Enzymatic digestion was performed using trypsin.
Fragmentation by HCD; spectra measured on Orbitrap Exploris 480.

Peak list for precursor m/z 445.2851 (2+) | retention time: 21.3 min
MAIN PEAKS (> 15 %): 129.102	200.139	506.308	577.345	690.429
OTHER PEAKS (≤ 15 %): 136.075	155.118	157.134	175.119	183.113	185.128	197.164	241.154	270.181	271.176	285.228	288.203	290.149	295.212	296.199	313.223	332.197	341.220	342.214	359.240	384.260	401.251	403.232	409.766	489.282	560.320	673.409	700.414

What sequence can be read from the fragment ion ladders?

For precursor m/z 445.2851 and charge 2+: neutral mass 888.556 Da.

y ions read from the C-terminal end; the starting point is water plus a proton (19.018):
y1 175.119: +156.101 = R
y2 288.203: +113.084 = L/I
y3 359.240: +71.037 = A
y4 506.308: +147.068 = F
y5 577.345: +71.037 = A
y6 690.429: +113.084 = L/I
What remains between the final y ion and the whole peptide (MH+)? 199.13 = a gap consistent with A + K

Here is the b series, read from the N-terminus and starting from a proton (1.007):
b2 200.139: +199.132 = a gap consistent with A + K
b3 313.223: +113.084 = L/I
b4 384.260: +71.037 = A

The steps fix {199.132}LAFALR, where a mass stands for residues that they leave open. L stands for leucine or isoleucine, which have the same mass.

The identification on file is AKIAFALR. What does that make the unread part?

199.132 = AK (calculated 199.132)
Total: 888.555 Da calculated, 888.556 Da from the precursor.

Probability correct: 0.99
Peak annotations: 157.13 is internal IA-CO, 175.12 is y1, 183.11 is b2-NH3, 185.13 is internal IA, 200.14 is b2, 271.18 is y2-NH3, 285.23 is a3, 288.20 is y2, 290.15 is internal AFA, 295.21 is b3-H2O, 296.20 is b3-NH3, 313.22 is b3, 332.20 is internal IAF, 342.21 is y3-NH3, 359.24 is y3, 384.26 is b4, 401.25 is y7-NH3 2+, 403.23 is internal IAFA, 409.77 is y7 2+, 489.28 is y4-NH3, 506.31 is y4, 560.32 is y5-NH3, 577.35 is y5, 673.41 is y6-NH3, 690.43 is y6